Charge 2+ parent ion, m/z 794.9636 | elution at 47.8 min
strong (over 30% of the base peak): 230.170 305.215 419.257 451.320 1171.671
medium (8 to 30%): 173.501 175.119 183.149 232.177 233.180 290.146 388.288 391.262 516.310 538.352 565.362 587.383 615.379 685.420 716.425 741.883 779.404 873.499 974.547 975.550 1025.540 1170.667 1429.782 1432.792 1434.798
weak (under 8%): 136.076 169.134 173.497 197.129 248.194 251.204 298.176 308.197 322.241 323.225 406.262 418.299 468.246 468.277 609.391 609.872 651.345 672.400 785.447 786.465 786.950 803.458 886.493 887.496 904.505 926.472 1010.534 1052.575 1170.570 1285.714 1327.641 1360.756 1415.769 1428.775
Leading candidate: (tmtpro)-NPVTSTFSK(tmtpro)
Probability: 99%
PTMs: a TMTpro tag on the N-terminus and a TMTpro tag on K9
Chemical formula: C59[13C]14H119N13[15N]4O21
Monoisotopic mass: 1587.9118 Da
Mass error: +0.6 ppm
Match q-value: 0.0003
Source protein: 5'-AMP-activated protein kinase catalytic subunit alpha-1 (Prkaa1, P54645)
Taxon: Rattus norvegicus
Observed mass: 1587.913 Da
Ions assigned: PV-CO internal at 169.13, PV internal at 197.13, PVT internal at 298.18, cleaved tag at 305.22, a(1) at 391.26, b(1) at 419.26, y(1) at 451.32, b(2) at 516.31, y(2) at 538.35, a(3) at 587.38, b(3) at 615.38, y(3) at 685.42, b(4) at 716.43, b(5)-H2O at 785.45, y(4) at 786.47, b(5) at 803.46, y(5) at 873.50, b(6)-H2O at 886.49, b(6) at 904.51, y(6) at 974.55, y(8) at 1170.67

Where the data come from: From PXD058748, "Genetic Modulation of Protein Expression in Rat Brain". Derived from Rattus norvegicus. The sample: material: whole brain. The proteins underwent trypsin digestion. Peptides were fragmented with HCD and the spectra were recorded on Orbitrap Fusion.